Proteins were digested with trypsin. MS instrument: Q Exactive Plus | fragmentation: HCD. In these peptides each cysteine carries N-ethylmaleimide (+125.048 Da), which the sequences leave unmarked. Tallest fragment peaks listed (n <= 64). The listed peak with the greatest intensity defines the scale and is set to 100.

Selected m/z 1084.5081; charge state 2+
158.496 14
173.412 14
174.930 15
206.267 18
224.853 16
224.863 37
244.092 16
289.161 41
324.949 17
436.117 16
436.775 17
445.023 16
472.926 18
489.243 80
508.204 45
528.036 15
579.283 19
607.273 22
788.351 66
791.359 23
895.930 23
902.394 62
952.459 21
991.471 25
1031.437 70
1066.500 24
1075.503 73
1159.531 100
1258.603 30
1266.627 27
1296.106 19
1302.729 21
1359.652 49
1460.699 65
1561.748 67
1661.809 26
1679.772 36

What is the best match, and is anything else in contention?
YTNEVTTTVKENPSDAENR [very high]

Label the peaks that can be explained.
244.092 NE internal | 289.161 y(2) | 489.243 y(4) | 508.204 b(4) | 607.273 b(5) | 788.351 y(7) | 791.359 b(7)-H2O | 902.394 y(8) | 952.459 y(17) 2+ | 991.471 b(9)-H2O | 1031.437 y(9) | 1075.503 p-H2O 2+ | 1159.531 y(10) | 1258.603 y(11) | 1266.627 b(11) | 1359.652 y(12) | 1460.699 y(13) | 1561.748 y(14) | 1679.772 b(15)

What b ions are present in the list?
b4, b5, b11 and b15.

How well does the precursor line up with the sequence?
By calculation the m/z is 1084.5087, which means an error of -0.6 ppm.

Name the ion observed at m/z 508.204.
Peak m/z 508.204 -> b(4): the first 4 residues (YTNE), charge 1+.

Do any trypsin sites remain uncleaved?
Yes: after K10 (1 in all).